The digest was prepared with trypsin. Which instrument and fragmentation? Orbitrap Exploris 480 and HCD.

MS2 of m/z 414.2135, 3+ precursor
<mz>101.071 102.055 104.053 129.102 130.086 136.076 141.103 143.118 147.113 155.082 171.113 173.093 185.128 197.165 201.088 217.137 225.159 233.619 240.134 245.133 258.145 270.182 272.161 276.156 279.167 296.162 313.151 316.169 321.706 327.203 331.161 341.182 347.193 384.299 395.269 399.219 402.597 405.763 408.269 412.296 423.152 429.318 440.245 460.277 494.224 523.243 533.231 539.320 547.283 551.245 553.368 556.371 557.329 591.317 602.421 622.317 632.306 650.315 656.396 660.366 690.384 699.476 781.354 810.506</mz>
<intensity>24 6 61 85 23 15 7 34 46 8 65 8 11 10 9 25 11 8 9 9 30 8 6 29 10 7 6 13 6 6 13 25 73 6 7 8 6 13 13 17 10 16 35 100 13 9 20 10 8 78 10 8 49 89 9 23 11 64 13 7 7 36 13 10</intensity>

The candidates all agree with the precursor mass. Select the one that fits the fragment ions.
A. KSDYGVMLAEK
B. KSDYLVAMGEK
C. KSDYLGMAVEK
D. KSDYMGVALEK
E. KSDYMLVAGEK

A: KSDYGVMLAEK. b and y ions matched in the spectrum: 12 for A, 4 for B, 4 for C, 6 for D and 4 for E.

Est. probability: 99%
Peak identities:
ion	m/z
y4	460.28
y5	591.32
y1-18	129.10
b5	551.25
y3	347.19
b6	650.32
Imm-M	104.05
y1	147.11
y2-18	258.15
y2	276.16
int. ML-28	217.14
y1-17	130.09
a6	622.32
b5-18	533.23
Imm-Y	136.08
b3	331.16
b4	494.22
int. MLA	316.17
b7	781.35
b6-18	632.31
int. LA	185.13
int. SDYG	423.15
int. AE	201.09
int. ML	245.13
int. AE-28	173.09
y6	690.38
y5^2+	296.16
b3-18	313.15
Imm-E	102.06